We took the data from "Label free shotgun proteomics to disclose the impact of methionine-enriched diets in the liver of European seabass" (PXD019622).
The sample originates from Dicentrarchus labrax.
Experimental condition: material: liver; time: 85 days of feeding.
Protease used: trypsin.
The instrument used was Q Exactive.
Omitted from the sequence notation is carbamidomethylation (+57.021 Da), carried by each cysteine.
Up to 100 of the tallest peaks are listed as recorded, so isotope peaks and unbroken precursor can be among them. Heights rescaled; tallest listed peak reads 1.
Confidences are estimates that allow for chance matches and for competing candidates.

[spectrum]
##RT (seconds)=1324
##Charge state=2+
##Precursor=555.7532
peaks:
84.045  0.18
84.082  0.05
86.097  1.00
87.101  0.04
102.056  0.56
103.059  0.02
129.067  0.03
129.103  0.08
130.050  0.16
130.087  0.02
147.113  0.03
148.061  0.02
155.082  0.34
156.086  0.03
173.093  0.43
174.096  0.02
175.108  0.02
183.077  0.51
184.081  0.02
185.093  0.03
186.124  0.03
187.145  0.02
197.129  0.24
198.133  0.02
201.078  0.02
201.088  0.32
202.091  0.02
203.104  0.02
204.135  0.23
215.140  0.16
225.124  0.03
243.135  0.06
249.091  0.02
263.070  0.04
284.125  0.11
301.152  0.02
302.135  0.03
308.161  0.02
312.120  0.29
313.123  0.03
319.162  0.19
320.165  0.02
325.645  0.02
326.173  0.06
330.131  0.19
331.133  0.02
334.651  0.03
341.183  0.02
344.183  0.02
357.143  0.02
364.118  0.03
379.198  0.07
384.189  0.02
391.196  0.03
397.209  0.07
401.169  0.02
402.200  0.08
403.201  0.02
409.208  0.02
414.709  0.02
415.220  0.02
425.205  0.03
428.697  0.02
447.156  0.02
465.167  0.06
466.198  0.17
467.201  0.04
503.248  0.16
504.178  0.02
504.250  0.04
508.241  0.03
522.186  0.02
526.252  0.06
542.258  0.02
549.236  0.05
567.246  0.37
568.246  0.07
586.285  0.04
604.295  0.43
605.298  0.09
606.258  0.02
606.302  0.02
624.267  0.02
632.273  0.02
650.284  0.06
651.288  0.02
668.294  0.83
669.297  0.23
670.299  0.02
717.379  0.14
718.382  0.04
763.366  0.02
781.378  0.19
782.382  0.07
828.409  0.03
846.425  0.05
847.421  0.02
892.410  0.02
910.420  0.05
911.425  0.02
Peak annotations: imm E-H2O = 84.045, imm K-NH3 = 84.082, imm L/I = 86.097, imm L/I+i = 87.101, a1 = 102.056, a1+i = 103.059, y1-H2O = 129.103, y1-NH3 = 130.087, y1 = 147.113, a2 = 173.093, a2+i = 174.096, internal TT-CO = 175.108, b2-H2O = 183.077, b2-H2O+i = 184.081, internal TT-H2O = 185.093, y2-H2O = 186.124, internal IT-CO = 187.145, internal IT-H2O = 197.129, internal IT-H2O+i = 198.133, b2 = 201.088, b2+i = 202.091, internal TT = 203.104, y2 = 204.135, internal IT = 215.140, internal EI-H2O = 225.124, internal EI = 243.135, internal TM[Oxidation] = 249.091, internal M[Oxidation]D = 263.070, y5²⁺ = 284.125, y3-H2O = 301.152, a3 = 302.135, b3-H2O = 312.120, b3-H2O+i = 313.123, y3 = 319.162, y3+i = 320.165, y6-H2O²⁺ = 325.645, internal EIT-H2O = 326.173, b3 = 330.131, b3+i = 331.133, y6²⁺ = 334.651, internal EIT = 344.183, internal TM[Oxidation]D = 364.118, y7²⁺ = 391.196, y4-CH4SO = 402.200, y4-CH4SO+i = 403.201, internal AEIT = 415.220, b4-H2O = 425.205, internal TTM[Oxidation]D = 465.167, y4 = 466.198, y4+i = 467.201, y5-CH4SO = 503.248, y5-CH4SO+i = 504.250, b5-H2O = 526.252, y5-H2O = 549.236, y5 = 567.246, y5+i = 568.246, y6-CH4SO = 604.295, y6-CH4SO+i = 605.298, y6-CH4SO+2i = 606.302, y6-H2O = 650.284, y6-H2O+i = 651.288, y6 = 668.294, y6+i = 669.297, y6+2i = 670.299, y7-CH4SO = 717.379, y7-CH4SO+i = 718.382, y7-H2O = 763.366, y7 = 781.378, y7+i = 782.382, y8-CH4SO = 846.425, y8-CH4SO+i = 847.421, y8-H2O = 892.410, y8 = 910.420, y8+i = 911.425
Matches:
#1 EAEITTM[Oxidation]DGK, probability 99%
Modifications: oxidation on M7 | Calculated mass: 1109.4911 Da | Error: +0.7 ppm | Intensity explained: 89% | Backbone bonds with an ion: 8 of 9 | Order not shown by the fragments: E1-A2